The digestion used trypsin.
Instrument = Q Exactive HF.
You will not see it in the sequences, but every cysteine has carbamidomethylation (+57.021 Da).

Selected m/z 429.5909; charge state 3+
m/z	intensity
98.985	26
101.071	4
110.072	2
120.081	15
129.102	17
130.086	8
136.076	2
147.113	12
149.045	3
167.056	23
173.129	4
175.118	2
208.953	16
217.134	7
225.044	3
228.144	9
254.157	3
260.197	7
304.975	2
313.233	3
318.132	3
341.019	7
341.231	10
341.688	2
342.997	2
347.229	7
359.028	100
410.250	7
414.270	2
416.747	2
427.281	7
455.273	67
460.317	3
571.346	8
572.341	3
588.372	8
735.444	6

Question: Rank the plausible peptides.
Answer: RALNPFQLSLK - 99%

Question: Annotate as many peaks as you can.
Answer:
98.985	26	?
101.071	4	Imm-Q
110.072	2	?
120.081	15	Imm-F
129.102	17	y1-H2O+
130.086	8	y1-NH3+
136.076	2	?
147.113	12	y1+
149.045	3	?
167.056	23	?
173.129	4	?
175.118	2	?
208.953	16	?
217.134	7	?
225.044	3	?
228.144	9	b2+
254.157	3	?
260.197	7	y2+
304.975	2	?
313.233	3	a3+
318.132	3	?
341.019	7	?
341.231	10	b3+
341.688	2	b6-NH3++
342.997	2	?
347.229	7	y3+
359.028	100	?
410.250	7	?
414.270	2	?
416.747	2	y7++
427.281	7	a4+
455.273	67	b4+
460.317	3	y4+
571.346	8	y5-NH3+
572.341	3	?
588.372	8	y5+
735.444	6	y6+

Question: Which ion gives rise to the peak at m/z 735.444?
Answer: The peak at m/z 735.444 is assigned to y6+, which represents the last 6 residues (FQLSLK), charge 1+.

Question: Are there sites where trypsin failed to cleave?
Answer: No cut occurred after R1, so the count is 1.